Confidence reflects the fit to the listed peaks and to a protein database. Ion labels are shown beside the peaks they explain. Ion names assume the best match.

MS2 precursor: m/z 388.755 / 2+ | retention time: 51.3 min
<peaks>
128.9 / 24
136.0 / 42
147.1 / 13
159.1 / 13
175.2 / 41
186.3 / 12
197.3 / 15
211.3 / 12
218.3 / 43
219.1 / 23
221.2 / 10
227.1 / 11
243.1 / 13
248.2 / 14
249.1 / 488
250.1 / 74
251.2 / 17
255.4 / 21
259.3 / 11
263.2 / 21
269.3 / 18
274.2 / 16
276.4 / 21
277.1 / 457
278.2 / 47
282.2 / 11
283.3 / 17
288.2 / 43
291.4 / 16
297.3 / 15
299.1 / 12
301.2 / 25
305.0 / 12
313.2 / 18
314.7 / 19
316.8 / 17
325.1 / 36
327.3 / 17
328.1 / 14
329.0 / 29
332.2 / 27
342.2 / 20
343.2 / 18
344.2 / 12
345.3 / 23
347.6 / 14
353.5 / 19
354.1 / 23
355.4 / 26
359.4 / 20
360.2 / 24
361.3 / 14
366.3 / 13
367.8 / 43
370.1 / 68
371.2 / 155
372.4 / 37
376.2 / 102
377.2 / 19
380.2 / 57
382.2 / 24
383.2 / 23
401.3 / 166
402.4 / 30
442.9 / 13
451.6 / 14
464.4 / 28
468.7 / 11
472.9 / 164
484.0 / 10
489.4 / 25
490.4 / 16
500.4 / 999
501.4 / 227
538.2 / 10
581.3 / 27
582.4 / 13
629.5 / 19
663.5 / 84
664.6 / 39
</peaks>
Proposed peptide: no confident match

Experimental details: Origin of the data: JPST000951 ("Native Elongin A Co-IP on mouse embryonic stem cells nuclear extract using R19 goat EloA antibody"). Sampled organism(s): Mus musculus. Conditions of this sample: strain: embryonic stem cells; material: nuclear extract; genotype: wild type; treatment: anti-Elongin A antibody pull-down; extract: co-immunoprecipitation, in-gel trypsin digest. Proteolysis was carried out with trypsin. Peptides were fragmented with CID and the spectra were recorded on LTQ Orbitrap Velos. Fragment m/z values are accurate only to about 0.5.